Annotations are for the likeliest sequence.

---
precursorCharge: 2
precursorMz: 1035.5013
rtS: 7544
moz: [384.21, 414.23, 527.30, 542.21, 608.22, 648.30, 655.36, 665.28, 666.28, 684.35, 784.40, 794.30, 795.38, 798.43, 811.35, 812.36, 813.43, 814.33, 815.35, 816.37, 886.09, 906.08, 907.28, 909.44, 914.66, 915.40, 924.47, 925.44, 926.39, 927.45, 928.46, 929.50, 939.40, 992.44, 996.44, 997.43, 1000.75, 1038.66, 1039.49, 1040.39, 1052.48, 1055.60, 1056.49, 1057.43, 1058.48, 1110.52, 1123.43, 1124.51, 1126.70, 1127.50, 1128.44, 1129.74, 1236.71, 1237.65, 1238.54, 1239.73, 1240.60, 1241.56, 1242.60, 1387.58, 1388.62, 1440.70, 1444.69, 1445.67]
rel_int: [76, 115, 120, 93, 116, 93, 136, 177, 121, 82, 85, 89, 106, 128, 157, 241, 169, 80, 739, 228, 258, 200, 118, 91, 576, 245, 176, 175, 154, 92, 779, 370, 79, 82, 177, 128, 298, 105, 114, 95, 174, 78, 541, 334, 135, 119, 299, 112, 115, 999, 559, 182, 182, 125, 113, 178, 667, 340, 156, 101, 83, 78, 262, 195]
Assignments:
ion	m/z
y3 +NDR(+10)	414.23
y4 +L	527.30
y5 +Q	655.36
y6 +C(cam)	815.35
y7 +L	928.46
y8 +Q	1056.49
y9 +A	1127.50
y10 +L	1240.60
y11 +F	1387.58
y12 +G	1444.69
y15(2+) +PND	886.09
y16(2+) +G	914.66
y8-NH3	1039.49
y9-NH3	1110.52
b6-H2O	608.22
b7-H2O	665.28
b8-H2O	812.36
b10-H2O	996.44
a9	915.40
y6 isotope	816.37
y7 isotope	929.50
y8-NH3 isotope	1040.39
y8 isotope	1057.43
y9 isotope	1128.44
y10 isotope	1241.56
y11 isotope	1388.62
y12 isotope	1445.67
Sequence: EIGPNDGFLAQLC(cam)QLNDR(+10)
Certainty: 99%
Modifications: carbamidomethylation on C13 and a heavy SILAC label on R18 | Precursor mass error: +0.2 ppm | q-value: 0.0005 | Taxon: Homo sapiens | Measured neutral mass: 2068.988 Da | Order not fixed by the main ion series: E1-I2, P4-D6, N16-R18

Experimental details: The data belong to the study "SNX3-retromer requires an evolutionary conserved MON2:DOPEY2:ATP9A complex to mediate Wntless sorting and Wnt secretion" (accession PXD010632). The sample comes from Homo sapiens. The sample: strain: RPE-1; material: cell lysate; extract: GFP nanotrap immunoprecipitation; silac channels: GFP (light), GFP-SNX3 (medium), GFP-SNX12 (heavy). Peptides were produced with trypsin as the protease. Recorded with CID fragmentation (instrument: LTQ Orbitrap Velos). The fragment scans are low resolution (about ±0.5 m/z).